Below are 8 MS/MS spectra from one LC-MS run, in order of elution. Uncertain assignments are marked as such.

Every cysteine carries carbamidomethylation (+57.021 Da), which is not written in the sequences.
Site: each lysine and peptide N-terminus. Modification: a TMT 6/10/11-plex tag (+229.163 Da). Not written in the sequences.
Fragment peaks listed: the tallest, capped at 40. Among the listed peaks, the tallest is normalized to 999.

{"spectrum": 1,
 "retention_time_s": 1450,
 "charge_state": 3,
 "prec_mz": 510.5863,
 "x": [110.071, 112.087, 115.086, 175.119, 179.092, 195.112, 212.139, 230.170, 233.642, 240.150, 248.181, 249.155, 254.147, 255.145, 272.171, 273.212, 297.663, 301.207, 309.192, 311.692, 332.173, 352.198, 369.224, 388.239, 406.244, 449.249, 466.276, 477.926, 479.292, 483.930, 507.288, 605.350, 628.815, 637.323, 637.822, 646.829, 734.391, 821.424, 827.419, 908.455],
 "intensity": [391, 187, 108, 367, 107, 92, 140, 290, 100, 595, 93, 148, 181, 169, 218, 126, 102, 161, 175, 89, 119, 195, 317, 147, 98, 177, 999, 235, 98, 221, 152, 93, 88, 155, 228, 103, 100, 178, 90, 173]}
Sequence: AS(ph)HSSERPPPR
Confidence: tentative
Runners-up: ASHS(ph)SERPPPR - tentative
Peak identities for the leading candidate: imm. H at 110.07; imm. R-NH3 at 112.09; y1 at 175.12; internal-PP at 195.11; cleaved tag at 230.17; y4++ at 233.64; b3-H3PO4++ at 254.15; y2-NH3 at 255.15; y2 at 272.17; a1 at 273.21; b4-H3PO4++ at 297.66; b1 at 301.21; y5++ at 311.69; y3-NH3 at 352.20; y3 at 369.22; y4-NH3 at 449.25; y4 at 466.28; p-H3PO4+++ at 477.93; b3-H3PO4 at 507.29; y5-NH3 at 605.35; y6-NH3 at 734.39; y7-NH3 at 821.42; y8-NH3 at 908.46

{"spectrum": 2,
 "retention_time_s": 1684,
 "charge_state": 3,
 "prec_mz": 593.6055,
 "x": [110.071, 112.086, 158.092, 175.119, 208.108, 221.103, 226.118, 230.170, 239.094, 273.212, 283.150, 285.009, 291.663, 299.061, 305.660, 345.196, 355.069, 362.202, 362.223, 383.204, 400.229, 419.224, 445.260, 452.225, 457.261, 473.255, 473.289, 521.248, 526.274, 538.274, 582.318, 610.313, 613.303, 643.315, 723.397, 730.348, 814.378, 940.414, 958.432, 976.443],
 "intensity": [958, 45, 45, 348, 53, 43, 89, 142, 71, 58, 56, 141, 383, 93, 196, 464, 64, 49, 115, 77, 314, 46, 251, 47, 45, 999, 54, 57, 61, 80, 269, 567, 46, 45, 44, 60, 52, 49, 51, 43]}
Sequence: DQHLNNSSSS(ph)PQR
Confidence: leaning
Runners-up: DQHLNNSSS(ph)SPQR - doubtful; DQHLNNSS(ph)SSPQR - doubtful
Peak identities for the leading candidate: imm. H at 110.07; imm. R-NH3 at 112.09; y1-NH3 at 158.09; y1 at 175.12; internal-PQ at 226.12; cleaved tag at 230.17; b3++ at 305.66; b1 at 345.20; b4++ at 362.20; y3-NH3 at 383.20; y3 at 400.23; b5++ at 419.22; a2 at 445.26; b2 at 473.26; a3 at 582.32; b3 at 610.31; y6-H3PO4 at 643.32; b4 at 723.40; y7-H3PO4 at 730.35; y9-H3PO4 at 958.43

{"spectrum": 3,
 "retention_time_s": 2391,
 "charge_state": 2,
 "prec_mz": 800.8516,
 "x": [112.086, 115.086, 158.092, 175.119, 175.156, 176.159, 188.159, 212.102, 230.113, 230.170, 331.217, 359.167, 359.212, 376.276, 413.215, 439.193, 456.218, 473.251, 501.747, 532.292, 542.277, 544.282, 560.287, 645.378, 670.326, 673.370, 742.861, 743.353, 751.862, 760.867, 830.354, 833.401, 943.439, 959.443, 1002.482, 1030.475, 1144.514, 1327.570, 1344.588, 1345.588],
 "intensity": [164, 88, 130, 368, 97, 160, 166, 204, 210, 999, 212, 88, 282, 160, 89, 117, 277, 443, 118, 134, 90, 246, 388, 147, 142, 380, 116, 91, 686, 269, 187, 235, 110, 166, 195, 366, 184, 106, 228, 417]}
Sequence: ENSLCGS(ph)APNSR
Confidence: confident
Formula: C57[13C]4H103N19[15N]O26PS; Explained intensity: 72%; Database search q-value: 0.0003
Peak identities: imm. R-NH3 at 112.09; y1-NH3 at 158.09; y1 at 175.12; internal-PN at 212.10; cleaved tag at 230.17; a1 at 331.22; y3-NH3 at 359.17; b1 at 359.21; y4-NH3 at 456.22; b2 at 473.25; a3 at 532.29; b3-H2O at 542.28; y5 at 544.28; b3 at 560.29; a4 at 645.38; y7-H3PO4 at 670.33; b4 at 673.37; p-H3PO4++ at 751.86; y8-H3PO4 at 830.35; b5 at 833.40; y9-H3PO4 at 943.44; b7-H3PO4 at 959.44; b8-H3PO4 at 1030.48; y11-H3PO4 at 1144.51

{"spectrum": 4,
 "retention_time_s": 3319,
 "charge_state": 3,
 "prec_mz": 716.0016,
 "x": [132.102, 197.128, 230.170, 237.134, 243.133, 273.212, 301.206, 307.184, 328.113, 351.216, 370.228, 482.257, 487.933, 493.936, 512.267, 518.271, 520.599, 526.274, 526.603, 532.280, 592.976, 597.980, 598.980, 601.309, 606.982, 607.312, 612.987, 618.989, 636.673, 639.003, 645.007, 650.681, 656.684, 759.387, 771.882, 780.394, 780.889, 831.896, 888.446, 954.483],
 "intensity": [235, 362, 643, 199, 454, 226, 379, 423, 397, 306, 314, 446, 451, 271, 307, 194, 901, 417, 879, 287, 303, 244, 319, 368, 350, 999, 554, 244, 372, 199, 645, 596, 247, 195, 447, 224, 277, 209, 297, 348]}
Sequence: AS(ph)SRASS(ph)RPRPDDLEI
Confidence: doubtful
Runners-up: AS(ph)SRAS(ph)SRPRPDDLEI - doubtful; AS(ph)S(ph)RASSRPRPDDLEI - doubtful; ASS(ph)RASS(ph)RPRPDDLEI - doubtful
Peak identities for the leading candidate: y1 at 132.10; cleaved tag at 230.17; y2-H2O at 243.13; a1 at 273.21; b1 at 301.21; b4-H3PO4++ at 307.18; b2-H3PO4 at 370.23; b12-H3PO4++ at 780.39; b12-H3PO4++ M+1 at 780.89; y8 at 954.48

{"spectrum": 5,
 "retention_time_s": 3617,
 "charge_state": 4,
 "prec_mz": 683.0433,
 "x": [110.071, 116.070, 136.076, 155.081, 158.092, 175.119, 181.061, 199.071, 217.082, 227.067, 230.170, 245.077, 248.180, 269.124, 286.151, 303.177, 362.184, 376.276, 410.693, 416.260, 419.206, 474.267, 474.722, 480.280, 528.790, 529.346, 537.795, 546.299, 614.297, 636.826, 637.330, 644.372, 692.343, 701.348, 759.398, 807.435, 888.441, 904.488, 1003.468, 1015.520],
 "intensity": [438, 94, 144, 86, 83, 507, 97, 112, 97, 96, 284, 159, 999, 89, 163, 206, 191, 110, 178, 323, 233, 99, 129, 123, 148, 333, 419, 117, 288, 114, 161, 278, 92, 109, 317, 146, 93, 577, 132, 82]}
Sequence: KTS(ph)SDDES(ph)EEDEDDLLQR
Confidence: doubtful
Runners-up: KTSS(ph)DDES(ph)EEDEDDLLQR - doubtful; KT(ph)SSDDES(ph)EEDEDDLLQR - doubtful
Peak identities for the leading candidate: y1-NH3 at 158.09; y1 at 175.12; cleaved tag at 230.17; y2-NH3 at 286.15; y2 at 303.18; y3 at 416.26; b5-H3PO4++ at 480.28; y4 at 529.35; b6-H3PO4++ at 537.80; y5 at 644.37; y6 at 759.40; y7 at 888.44; y8 at 1003.47

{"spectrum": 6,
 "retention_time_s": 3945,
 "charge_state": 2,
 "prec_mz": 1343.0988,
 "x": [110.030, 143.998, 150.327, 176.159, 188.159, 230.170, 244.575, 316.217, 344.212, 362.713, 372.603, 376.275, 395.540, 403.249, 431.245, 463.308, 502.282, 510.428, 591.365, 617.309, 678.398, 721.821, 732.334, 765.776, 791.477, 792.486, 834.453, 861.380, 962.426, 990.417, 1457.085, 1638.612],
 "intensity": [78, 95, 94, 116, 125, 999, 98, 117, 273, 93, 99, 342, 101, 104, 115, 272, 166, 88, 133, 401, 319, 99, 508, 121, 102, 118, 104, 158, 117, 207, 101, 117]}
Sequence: NSADDEELT(ph)NDS(ph)LTLSQSK
Confidence: doubtful
Runners-up: NSADDEELTNDS(ph)LT(ph)LSQSK - doubtful; NSADDEELT(ph)NDSLT(ph)LSQSK - doubtful
Peak identities for the leading candidate: cleaved tag at 230.17; a1 at 316.22; b1 at 344.21; y1 at 376.28; a2 at 403.25; b2 at 431.25; y2 at 463.31; b3 at 502.28; y3 at 591.37; b4 at 617.31; y4 at 678.40; b5 at 732.33; y5 at 791.48; b6 at 861.38; a7 at 962.43; b7 at 990.42

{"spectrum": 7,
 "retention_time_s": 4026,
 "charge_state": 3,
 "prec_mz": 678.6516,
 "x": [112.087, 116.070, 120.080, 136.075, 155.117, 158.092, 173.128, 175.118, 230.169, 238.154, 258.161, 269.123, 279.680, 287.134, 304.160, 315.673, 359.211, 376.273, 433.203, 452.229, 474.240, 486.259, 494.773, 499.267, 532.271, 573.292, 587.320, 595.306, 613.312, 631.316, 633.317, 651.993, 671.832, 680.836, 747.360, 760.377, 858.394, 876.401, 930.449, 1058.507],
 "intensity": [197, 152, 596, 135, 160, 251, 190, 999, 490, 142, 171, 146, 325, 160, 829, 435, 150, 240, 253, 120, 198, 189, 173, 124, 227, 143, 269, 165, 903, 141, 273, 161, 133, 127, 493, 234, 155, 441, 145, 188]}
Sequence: ERDFTS(ph)LENTVEER
Confidence: fairly confident
Runners-up: ERDFT(ph)SLENTVEER - doubtful
Formula: C79[13C]4H134N22[15N]O34P; Explained intensity: 71%; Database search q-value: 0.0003
Peak identities for the leading candidate: imm. R-NH3 at 112.09; imm. F at 120.08; y1-NH3 at 158.09; y1 at 175.12; cleaved tag at 230.17; b2++ at 258.16; y2-NH3 at 287.13; y2 at 304.16; b3++ at 315.67; b1 at 359.21; y3 at 433.20; b6-H3PO4++ at 474.24; y4 at 532.27; b8-H3PO4++ at 595.31; b3-NH3 at 613.31; y5 at 633.32; y6 at 747.36; b4-NH3 at 760.38; y7-H2O at 858.39; y7 at 876.40; y9-H3PO4 at 1058.51

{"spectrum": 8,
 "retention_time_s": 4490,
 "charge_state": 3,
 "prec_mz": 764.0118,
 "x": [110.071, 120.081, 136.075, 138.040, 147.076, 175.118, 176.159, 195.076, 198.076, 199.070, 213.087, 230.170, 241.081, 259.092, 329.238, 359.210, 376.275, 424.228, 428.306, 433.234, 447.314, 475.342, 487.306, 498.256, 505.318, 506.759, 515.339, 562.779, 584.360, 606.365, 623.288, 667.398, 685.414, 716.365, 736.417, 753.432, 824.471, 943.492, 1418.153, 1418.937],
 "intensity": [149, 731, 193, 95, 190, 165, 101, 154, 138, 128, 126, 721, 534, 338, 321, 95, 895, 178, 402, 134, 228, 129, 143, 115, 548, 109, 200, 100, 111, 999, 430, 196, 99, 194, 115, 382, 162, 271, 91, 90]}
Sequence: VVSS(ph)TS(ph)EEEEAFTEK
Confidence: tentative
Runners-up: VVSST(ph)S(ph)EEEEAFTEK - doubtful; VVSS(ph)T(ph)SEEEEAFTEK - doubtful
Peak identities for the leading candidate: imm. F at 120.08; cleaved tag at 230.17; internal-EE-H2O at 241.08; internal-EE at 259.09; b1 at 329.24; y1 at 376.28; b2 at 428.31; y2-H2O at 487.31; y2 at 505.32; b3 at 515.34; b4-H3PO4 at 584.36; y3 at 606.37; b5-H3PO4 at 685.41; y4 at 753.43; y5 at 824.47

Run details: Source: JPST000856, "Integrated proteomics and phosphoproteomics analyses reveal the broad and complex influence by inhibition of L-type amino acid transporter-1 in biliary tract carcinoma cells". This one is from Homo sapiens. Digestion was done with trypsin. Note that the instrument was Q Exactive.